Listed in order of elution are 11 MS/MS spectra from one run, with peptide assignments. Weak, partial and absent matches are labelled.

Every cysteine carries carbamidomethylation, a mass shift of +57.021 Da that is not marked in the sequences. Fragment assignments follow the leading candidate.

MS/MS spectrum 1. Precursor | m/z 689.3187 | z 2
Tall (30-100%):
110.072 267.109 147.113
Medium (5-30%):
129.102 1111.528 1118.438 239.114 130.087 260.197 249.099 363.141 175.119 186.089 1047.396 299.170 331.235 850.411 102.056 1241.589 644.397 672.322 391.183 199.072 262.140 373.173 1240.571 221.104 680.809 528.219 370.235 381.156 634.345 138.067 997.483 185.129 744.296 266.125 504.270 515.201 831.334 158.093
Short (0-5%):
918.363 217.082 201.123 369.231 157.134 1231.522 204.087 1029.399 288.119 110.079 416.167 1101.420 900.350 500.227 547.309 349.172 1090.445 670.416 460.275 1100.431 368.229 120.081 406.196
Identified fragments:
m/z 102.056: imm(E)
m/z 110.072: imm(H)
m/z 120.081: imm(F)
m/z 129.102: y(1)-H2O
m/z 130.087: y(1)-NH3
m/z 147.113: y(1)
m/z 157.134: internal AI-CO
m/z 185.129: internal AI
m/z 199.072: internal SE-H2O
m/z 217.082: internal SE
m/z 239.114: a(2)
m/z 249.099: b(2)-H2O
m/z 260.197: y(2)
m/z 267.109: b(2)
m/z 288.119: internal SEA
m/z 331.235: y(3)
m/z 363.141: b(3)-H2O
m/z 381.156: b(3)
m/z 416.167: b(7) 2+
m/z 460.275: y(4)
m/z 500.227: a(4)
m/z 515.201: b(9)-H2O 2+
m/z 528.219: b(4)
m/z 547.309: y(5)
m/z 634.345: y(6)
m/z 680.809: p-NH3 2+
m/z 744.296: b(6)
m/z 831.334: b(7)
m/z 850.411: y(8)
m/z 900.350: b(8)-H2O
m/z 918.363: b(8)
m/z 997.483: y(9)
m/z 1029.399: b(9)-H2O
m/z 1047.396: b(9)
m/z 1090.445: a(10)
m/z 1100.431: b(10)-H2O
m/z 1101.420: b(10)-NH3
m/z 1111.528: y(10)
m/z 1118.438: b(10)
m/z 1231.522: b(11)
m/z 1240.571: y(11)
ID: HENFSESSEAIK (confidence 99%)
Chemical formula: C58H88N16O23; Theoretical neutral mass: 1376.6208 Da; Neutral mass: 1376.623 Da

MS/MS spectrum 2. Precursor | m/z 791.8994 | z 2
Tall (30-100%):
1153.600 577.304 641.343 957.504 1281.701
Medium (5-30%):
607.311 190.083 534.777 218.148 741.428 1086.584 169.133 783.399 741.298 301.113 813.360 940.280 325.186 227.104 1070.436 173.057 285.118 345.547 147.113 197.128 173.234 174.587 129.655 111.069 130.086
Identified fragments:
m/z 130.086: y(1)-NH3
m/z 147.113: y(1)
m/z 173.057: b(2)
m/z 218.148: y(2)
m/z 301.113: b(3)
m/z 325.186: internal QPV
m/z 534.777: y(10)-NH3 2+
m/z 641.343: y(12) 2+
m/z 741.428: y(7)
m/z 957.504: y(9)
m/z 1281.701: y(12)
ID: DGQPVQTDSSHVIAK picked at isotope +1 (confidence 90%)
Chemical formula: C66H108N20O25; Theoretical neutral mass: 1580.7794 Da; Neutral mass: 1581.784 Da (M+1 peak)

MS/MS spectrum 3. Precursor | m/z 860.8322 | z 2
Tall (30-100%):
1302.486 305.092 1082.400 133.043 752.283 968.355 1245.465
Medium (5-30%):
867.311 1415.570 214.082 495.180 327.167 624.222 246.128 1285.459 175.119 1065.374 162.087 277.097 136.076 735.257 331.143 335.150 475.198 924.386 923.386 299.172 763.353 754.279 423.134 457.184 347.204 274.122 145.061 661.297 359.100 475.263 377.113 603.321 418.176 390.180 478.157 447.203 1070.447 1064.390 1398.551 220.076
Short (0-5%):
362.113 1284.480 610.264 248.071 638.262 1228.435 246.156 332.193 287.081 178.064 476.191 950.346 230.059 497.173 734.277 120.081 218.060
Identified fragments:
m/z 133.043: imm(C(cam))
m/z 136.076: imm(Y)
m/z 145.061: b(2)
m/z 175.119: y(1)
m/z 218.060: internal GC
m/z 246.128: internal CL-CO
m/z 274.122: internal CL
m/z 277.097: a(3)
m/z 287.081: b(3)-H2O
m/z 305.092: b(3)
m/z 331.143: internal GCL
m/z 335.150: y(2)
m/z 390.180: a(4)
m/z 418.176: b(4)
m/z 447.203: a(5)
m/z 457.184: b(5)-H2O
m/z 475.198: b(5)
m/z 478.157: y(3)-NH3
m/z 495.180: y(3)
m/z 610.264: a(6)
m/z 624.222: y(4)
m/z 638.262: b(6)
m/z 734.277: y(5)-H2O
m/z 735.257: y(5)-NH3
m/z 752.283: y(5)
m/z 867.311: y(6)
m/z 950.346: y(7)-H2O
m/z 968.355: y(7)
m/z 1064.390: y(8)-H2O
m/z 1065.374: y(8)-NH3
m/z 1082.400: y(8)
m/z 1228.435: y(9)-NH3
m/z 1245.465: y(9)
m/z 1284.480: y(10)-H2O
m/z 1285.459: y(10)-NH3
m/z 1302.486: y(10)
m/z 1398.551: y(11)-NH3
m/z 1415.570: y(11)
ID: SGCLGYNTDQECCR picked at isotope +1 (confidence 99%)
Chemical formula: C65H102N22O27S3; Theoretical neutral mass: 1718.6447 Da; Neutral mass: 1719.650 Da (M+1 peak)

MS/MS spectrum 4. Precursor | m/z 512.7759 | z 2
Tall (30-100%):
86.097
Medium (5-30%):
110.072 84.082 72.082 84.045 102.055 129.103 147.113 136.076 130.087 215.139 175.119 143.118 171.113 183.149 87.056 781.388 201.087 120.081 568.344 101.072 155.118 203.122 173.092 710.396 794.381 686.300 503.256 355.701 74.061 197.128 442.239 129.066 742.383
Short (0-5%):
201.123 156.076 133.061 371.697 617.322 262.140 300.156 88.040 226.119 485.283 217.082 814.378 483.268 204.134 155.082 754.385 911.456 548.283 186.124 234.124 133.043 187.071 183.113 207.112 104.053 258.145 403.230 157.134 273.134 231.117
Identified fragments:
m/z 84.045: imm(E-H2O)
m/z 84.082: imm(K-NH3)
m/z 86.097: imm(L/I)
m/z 101.072: imm(Q)
m/z 102.055: imm(E)
m/z 110.072: imm(H)
m/z 129.103: y(1)-H2O
m/z 130.087: y(1)-NH3
m/z 143.118: a(2)
m/z 147.113: y(1)
m/z 171.113: b(2)
m/z 258.145: y(2)-NH3
m/z 300.156: b(3)
m/z 483.268: y(4)
m/z 911.456: y(8)
ID: LGELEHAQK (confidence 65%); else other (confidence 35%)
Neutral mass: 1023.537 Da

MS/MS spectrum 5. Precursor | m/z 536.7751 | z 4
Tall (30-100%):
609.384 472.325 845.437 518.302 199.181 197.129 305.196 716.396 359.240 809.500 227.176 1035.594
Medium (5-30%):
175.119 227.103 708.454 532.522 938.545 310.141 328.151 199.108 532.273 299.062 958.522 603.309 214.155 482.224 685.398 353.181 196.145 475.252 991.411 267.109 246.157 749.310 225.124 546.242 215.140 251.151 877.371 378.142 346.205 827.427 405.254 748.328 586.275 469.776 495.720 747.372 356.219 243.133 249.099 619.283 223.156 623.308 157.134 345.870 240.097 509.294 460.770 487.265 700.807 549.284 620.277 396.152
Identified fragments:
m/z 175.119: y(1)
m/z 199.108: internal TP
m/z 199.181: internal LI-CO
m/z 215.140: a(2)
m/z 223.156: internal HL-CO
m/z 225.124: b(2)-H2O
m/z 227.103: internal PE
m/z 227.176: internal LI
m/z 243.133: b(2)
m/z 246.157: y(2)
m/z 249.099: internal EH-H2O
m/z 251.151: internal HL
m/z 267.109: internal EH
m/z 305.196: y(5) 2+
m/z 310.141: internal TPE-H2O
m/z 328.151: internal TPE
m/z 345.870: y(9) 3+
m/z 353.181: b(3)-H2O
m/z 359.240: y(3)
m/z 378.142: internal EHE-H2O
m/z 396.152: internal EHE
m/z 405.254: y(7) 2+
m/z 460.770: y(8)-H2O 2+
m/z 469.776: y(8) 2+
m/z 472.325: y(4)
m/z 482.224: b(4)-H2O
m/z 495.720: b(8)-H2O 2+
m/z 509.294: y(9)-H2O 2+
m/z 518.302: y(9) 2+
m/z 532.273: p-H2O 4+
m/z 532.522: p-NH3 4+
m/z 546.242: b(9)-H2O 2+
m/z 609.384: y(5)
m/z 619.283: b(5)-H2O
m/z 708.454: y(6)
m/z 748.328: b(6)-H2O
m/z 749.310: b(6)-NH3
m/z 809.500: y(7)
m/z 877.371: b(7)-NH3
m/z 938.545: y(8)
m/z 991.411: b(8)-NH3
m/z 1035.594: y(9)
ID: Q[Deamidated]IQEHEQNTPETVHLIAR (confidence 40%); else QIQ[Deamidated]EHEQNTPETVHLIAR (confidence 35%); else QIQEHEQ[Deamidated]NTPETVHLIAR (confidence 10%); else other (confidence 15%)
Same sequence; the site is what is uncertain.
Neutral mass: 2143.071 Da

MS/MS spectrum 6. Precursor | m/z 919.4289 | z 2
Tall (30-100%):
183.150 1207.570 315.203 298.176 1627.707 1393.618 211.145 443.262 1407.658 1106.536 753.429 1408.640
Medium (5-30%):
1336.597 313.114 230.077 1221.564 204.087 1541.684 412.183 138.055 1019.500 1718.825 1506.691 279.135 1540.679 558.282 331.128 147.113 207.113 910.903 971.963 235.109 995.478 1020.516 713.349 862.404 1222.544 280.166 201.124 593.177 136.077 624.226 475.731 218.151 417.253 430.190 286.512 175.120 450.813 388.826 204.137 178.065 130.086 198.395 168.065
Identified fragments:
m/z 130.086: y(1)-NH3
m/z 147.113: y(1)
m/z 183.150: a(2)
m/z 201.124: y(2)-NH3
m/z 207.113: internal SF-CO
m/z 211.145: b(2)
m/z 218.151: y(2)
m/z 235.109: internal SF
m/z 280.166: b(3)-H2O
m/z 298.176: b(3)
m/z 315.203: y(3)
m/z 443.262: y(5)
m/z 558.282: y(6)
m/z 1019.500: y(11)
m/z 1106.536: y(12)
m/z 1221.564: y(13)
m/z 1336.597: y(14)
m/z 1393.618: y(15)
m/z 1540.679: y(16)
m/z 1541.684: y(16) M+1
m/z 1627.707: y(17)
ID: PISFGDDSGTTTTDGAPAK (confidence 90%)
Chemical formula: C77H120N20O32; Theoretical neutral mass: 1836.8378 Da; Neutral mass: 1836.843 Da

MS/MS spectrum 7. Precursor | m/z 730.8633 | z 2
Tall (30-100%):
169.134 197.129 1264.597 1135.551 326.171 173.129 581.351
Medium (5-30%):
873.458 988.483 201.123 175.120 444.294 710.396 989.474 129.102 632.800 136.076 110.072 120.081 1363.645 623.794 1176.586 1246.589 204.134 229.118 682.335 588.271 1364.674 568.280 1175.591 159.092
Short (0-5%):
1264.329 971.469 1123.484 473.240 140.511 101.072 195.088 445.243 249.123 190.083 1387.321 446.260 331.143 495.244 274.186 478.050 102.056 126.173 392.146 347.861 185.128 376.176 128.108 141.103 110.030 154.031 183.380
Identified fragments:
m/z 102.056: imm(E)
m/z 110.072: imm(H)
m/z 120.081: imm(F)
m/z 136.076: imm(Y)
m/z 169.134: a(2)
m/z 175.120: y(1)
m/z 195.088: internal HG
m/z 197.129: b(2)
m/z 201.123: internal VE-CO
m/z 229.118: internal VE
m/z 274.186: y(2)
m/z 326.171: b(3)
m/z 392.146: internal EFD
m/z 444.294: y(4)
m/z 445.243: a(4)
m/z 473.240: b(4)
m/z 568.280: y(9) 2+
m/z 581.351: y(5)
m/z 588.271: b(5)
m/z 623.794: y(10)-H2O 2+
m/z 632.800: y(10) 2+
m/z 682.335: y(11) 2+
m/z 710.396: y(6)
m/z 873.458: y(7)
m/z 971.469: y(8)-NH3
m/z 988.483: y(8)
m/z 1135.551: y(9)
m/z 1246.589: y(10)-H2O
m/z 1264.597: y(10)
ID: PVEFDYEHGLVR (confidence 99%)
Chemical formula: C67H97N17O20; Theoretical neutral mass: 1459.7096 Da; Neutral mass: 1459.712 Da

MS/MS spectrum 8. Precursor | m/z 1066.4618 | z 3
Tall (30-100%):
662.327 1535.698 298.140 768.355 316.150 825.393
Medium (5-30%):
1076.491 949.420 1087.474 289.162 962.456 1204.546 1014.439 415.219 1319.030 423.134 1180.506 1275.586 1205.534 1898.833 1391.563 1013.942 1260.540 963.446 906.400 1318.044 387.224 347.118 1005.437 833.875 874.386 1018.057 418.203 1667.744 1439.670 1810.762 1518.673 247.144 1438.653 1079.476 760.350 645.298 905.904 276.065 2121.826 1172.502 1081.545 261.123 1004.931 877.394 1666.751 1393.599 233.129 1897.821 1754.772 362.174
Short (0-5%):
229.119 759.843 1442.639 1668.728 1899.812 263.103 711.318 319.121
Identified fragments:
m/z 229.119: internal EV
m/z 233.129: internal PY-CO
m/z 247.144: internal VF
m/z 261.123: internal PY
m/z 263.103: internal FD
m/z 276.065: internal DC
m/z 289.162: y(2)
m/z 298.140: b(3)-H2O
m/z 316.150: b(3)
m/z 319.121: internal CW-CO
m/z 347.118: internal CW
m/z 362.174: internal VFD
m/z 387.224: a(4)
m/z 415.219: b(4)
m/z 418.203: y(3)
m/z 423.134: internal FDC
m/z 645.298: y(5)-NH3
m/z 662.327: y(5)
m/z 711.318: y(11)-NH3 2+
m/z 759.843: y(12)-NH3 2+
m/z 760.350: y(12)-NH3 2+ M+1
m/z 768.355: y(12) 2+
m/z 825.393: y(6)
m/z 833.875: y(13) 2+
m/z 877.394: y(14) 2+
m/z 905.904: y(15) 2+
m/z 906.400: y(15) 2+ M+1
m/z 949.420: y(16) 2+
m/z 962.456: y(7)
m/z 1004.931: y(17)-H2O 2+
m/z 1005.437: y(17)-NH3 2+
m/z 1013.942: y(17) 2+
m/z 1014.439: y(17) 2+ M+1
m/z 1076.491: y(8)
m/z 1087.474: y(18) 2+
m/z 1180.506: y(19) 2+
m/z 1204.546: y(9)
m/z 1260.540: y(20) 2+
m/z 1275.586: y(10)
m/z 1318.044: y(21) 2+
m/z 1391.563: y(22) 2+
m/z 1438.653: y(11)
m/z 1518.673: y(12)-NH3
m/z 1535.698: y(12)
m/z 1666.751: y(13)
m/z 1667.744: y(13) M+1
m/z 1897.821: y(16)
m/z 1898.833: y(16) M+1
ID: VSEVFDCWFESGSMPYAQNHYPFENR picked at isotope +1 (confidence 99%)
Chemical formula: C144H194N36O44S2; Theoretical neutral mass: 3195.3491 Da; Neutral mass: 3196.364 Da (M+1 peak)

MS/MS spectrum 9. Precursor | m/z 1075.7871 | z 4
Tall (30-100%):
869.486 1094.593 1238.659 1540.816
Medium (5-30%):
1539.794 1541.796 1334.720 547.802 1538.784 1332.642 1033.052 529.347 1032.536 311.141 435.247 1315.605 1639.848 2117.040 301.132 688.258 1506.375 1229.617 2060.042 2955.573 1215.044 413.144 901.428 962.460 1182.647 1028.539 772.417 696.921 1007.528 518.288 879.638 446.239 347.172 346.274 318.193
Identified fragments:
m/z 301.132: b(2)
m/z 311.141: internal YF
m/z 347.172: internal QFA
m/z 413.144: b(3)-NH3
m/z 435.247: y(9) 2+
m/z 529.347: y(5)
m/z 547.802: y(11) 2+
m/z 688.258: b(5)
m/z 869.486: y(9)
m/z 1094.593: y(11)
m/z 1238.659: y(13)
m/z 1334.720: y(14)-NH3
m/z 1540.816: y(29) 2+
ID: WNEEEPSQFAIQYFQHPVQISSLTSLGSPQPGADVLAAR picked at isotope +2 (confidence 55%); else other (confidence 45%)
Neutral mass: 4299.119 Da (M+2 peak)

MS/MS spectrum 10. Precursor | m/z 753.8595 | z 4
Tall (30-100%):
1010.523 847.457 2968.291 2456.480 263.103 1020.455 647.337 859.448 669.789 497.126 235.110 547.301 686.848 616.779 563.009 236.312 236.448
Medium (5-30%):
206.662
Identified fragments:
m/z 235.110: a(2)
m/z 263.103: b(2)
m/z 647.337: y(6)
m/z 847.457: y(8)
m/z 1010.523: y(9)
m/z 1020.455: b(10)
ID: FDADGSGKLEFDEFCALVYTVANTVDK picked at isotope +1 (confidence 60%); else other (confidence 40%)
Neutral mass: 3011.409 Da (M+1 peak)

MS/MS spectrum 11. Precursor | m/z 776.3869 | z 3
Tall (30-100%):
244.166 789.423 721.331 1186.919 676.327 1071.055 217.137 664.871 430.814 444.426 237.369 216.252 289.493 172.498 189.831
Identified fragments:
m/z 217.137: a(2)
m/z 244.166: y(2)
m/z 676.327: y(6)
m/z 721.331: b(7)
m/z 789.423: y(7)
ID: MINSSTSLEMVTEIIETMAPK picked at isotope +2 (confidence 60%); else other (confidence 40%)
Neutral mass: 2326.139 Da (M+2 peak)

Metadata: The runs appear to be proteomic (1 µg total) injections of what may be sand samples, possibly extracted with acetic acid. They fall into two groups (e1 and e2) with three runs each. Digestion: trypsin. Spectra were acquired by HCD fragmentation.